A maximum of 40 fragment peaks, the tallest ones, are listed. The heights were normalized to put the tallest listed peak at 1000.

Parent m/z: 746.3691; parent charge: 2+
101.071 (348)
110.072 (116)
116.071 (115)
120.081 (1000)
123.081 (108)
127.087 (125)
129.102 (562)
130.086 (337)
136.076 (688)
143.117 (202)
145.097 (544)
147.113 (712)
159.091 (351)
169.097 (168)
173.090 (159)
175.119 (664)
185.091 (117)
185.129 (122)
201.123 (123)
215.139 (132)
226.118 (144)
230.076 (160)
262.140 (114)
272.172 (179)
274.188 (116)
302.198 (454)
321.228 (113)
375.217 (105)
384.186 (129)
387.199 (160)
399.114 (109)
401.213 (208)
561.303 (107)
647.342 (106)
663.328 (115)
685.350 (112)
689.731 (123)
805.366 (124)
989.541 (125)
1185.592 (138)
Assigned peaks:
147.113 → y1
262.140 → y2
375.217 → y3
561.303 → y4
989.541 → y8
173.090 → b2
129.102 → y1-H2O
130.086 → y1-NH3
145.097 → a2
159.091 → imm. W
Candidates, best first:
1. TANDTLDVTWLDK (high)
Elemental formula: C65H102N16O24
Theoretical neutral mass: 1490.7253 Da
Intensity explained: 32%
Cleavages seen: 6 of 12
Protein match: Uncharacterized protein (PHATRDRAFT_46418, B7G152)
Taxon: Phaeodactylum tricornutum

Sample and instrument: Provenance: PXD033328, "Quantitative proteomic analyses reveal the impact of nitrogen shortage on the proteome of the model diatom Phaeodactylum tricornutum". The sample material stems from Phaeodactylum tricornutum. Protease for the digest: trypsin. Peptides were fragmented with HCD and the spectra were recorded on Q Exactive HF.